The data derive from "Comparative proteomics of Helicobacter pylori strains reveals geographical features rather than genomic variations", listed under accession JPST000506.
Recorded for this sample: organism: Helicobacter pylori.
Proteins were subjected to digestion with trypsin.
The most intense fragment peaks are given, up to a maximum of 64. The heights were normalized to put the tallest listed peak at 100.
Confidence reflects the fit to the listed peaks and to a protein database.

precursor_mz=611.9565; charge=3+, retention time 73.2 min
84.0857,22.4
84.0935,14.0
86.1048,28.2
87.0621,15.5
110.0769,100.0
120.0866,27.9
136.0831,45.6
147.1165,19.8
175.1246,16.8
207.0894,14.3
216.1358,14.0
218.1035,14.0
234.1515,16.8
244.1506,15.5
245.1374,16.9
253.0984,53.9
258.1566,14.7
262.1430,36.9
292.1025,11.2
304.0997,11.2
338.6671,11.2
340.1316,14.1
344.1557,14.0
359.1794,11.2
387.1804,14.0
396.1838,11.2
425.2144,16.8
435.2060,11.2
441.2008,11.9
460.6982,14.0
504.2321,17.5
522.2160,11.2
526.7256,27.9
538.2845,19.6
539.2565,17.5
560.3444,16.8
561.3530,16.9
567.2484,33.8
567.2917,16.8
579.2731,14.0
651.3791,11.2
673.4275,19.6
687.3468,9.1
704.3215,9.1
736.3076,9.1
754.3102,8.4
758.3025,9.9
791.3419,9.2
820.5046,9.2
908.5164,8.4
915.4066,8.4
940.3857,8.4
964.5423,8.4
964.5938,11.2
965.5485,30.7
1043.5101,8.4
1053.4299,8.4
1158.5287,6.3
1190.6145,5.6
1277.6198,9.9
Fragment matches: a1 = 110.0769, b2 = 253.0984, y2 = 262.1430, b5 = 567.2484, b9^2+ = 526.7256, y1 = 147.1165, y4 = 538.2845, a5 = 539.2565, y3 = 425.2144, b3 = 340.1316, b7-18^2+ = 387.1804, b4-18^2+ = 218.1035, b6-17^2+ = 344.1557, b8-18^2+ = 460.6982, b4-18 = 435.2060, y5 = 651.3791, int(NML) = 359.1794, b7^2+ = 396.1838, b7 = 791.3419, b6 = 704.3215, y8 = 1043.5101
Candidates, best first:
#1 HDSLNHSFNMLLYDK | 0.99
PTMs: none; Calculated monoisotopic mass: 1832.8516 Da; Intensity explained: 45%; Taxon: Helicobacter pylori; Precursor neutral mass: 1832.848 Da; Order not shown by the fragments: H1-D2, L4-N5, F8-N9